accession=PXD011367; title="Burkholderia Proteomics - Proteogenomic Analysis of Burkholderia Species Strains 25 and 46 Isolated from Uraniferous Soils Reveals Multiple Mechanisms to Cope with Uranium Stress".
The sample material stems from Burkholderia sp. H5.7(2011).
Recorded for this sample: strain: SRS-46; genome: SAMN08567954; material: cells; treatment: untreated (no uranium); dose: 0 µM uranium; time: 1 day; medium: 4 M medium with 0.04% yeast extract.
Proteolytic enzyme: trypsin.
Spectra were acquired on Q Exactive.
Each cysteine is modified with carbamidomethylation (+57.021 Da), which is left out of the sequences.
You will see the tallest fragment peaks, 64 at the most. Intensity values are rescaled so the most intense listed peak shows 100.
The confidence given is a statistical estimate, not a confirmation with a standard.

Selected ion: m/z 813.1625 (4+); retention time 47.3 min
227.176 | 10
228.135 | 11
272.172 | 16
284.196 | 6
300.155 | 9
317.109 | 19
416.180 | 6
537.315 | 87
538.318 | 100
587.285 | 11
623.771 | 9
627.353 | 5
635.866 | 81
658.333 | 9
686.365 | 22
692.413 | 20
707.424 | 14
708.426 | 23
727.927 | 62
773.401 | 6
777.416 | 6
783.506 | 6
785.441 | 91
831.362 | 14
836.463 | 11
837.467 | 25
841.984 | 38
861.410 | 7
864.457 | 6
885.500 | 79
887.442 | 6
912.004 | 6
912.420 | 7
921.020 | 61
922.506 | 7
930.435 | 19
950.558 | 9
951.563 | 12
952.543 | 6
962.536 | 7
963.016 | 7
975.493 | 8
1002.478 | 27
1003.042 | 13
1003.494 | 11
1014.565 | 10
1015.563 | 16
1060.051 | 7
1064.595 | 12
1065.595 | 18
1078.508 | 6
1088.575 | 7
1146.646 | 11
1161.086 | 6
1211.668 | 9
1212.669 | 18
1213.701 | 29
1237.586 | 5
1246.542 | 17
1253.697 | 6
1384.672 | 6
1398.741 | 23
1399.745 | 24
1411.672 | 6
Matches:
  EDPRDAFVSNDYASLDALPAGAVVGTSSLRR - 0.90
Calculated mass: 3248.6062 Da
Matched intensity: 47%
Bonds covered: 11 of 30
Precursor neutral mass: 3248.621 Da
Interpreted peaks:
- 228.14: int(GAV)
- 300.16: int(LDA)
- 317.11: int(SND)
- 416.18: int(VSND)
- 623.77: b11++
- 627.35: y13-NH3++
- 635.87: y13++
- 686.37: int(PRDAFV)
- 692.41: y14++
- 727.93: y15++
- 785.44: y16++
- 831.36: b7+
- 841.98: y17++
- 885.50: y18++
- 912.00: y19-H2O++
- 912.42: b8-H2O+
- 921.02: y19++
- 930.44: b8+
- 1237.59: b24++
- 1246.54: b11+
- 1253.70: y13-NH3+
Apparently also in the isolation window: LLGEFNLEGIPPAPR [z=2] - b2+ 227.18, y2+ 272.17, b3+ 284.20, y5+ 537.32, y7+ 707.42, y8+ 836.46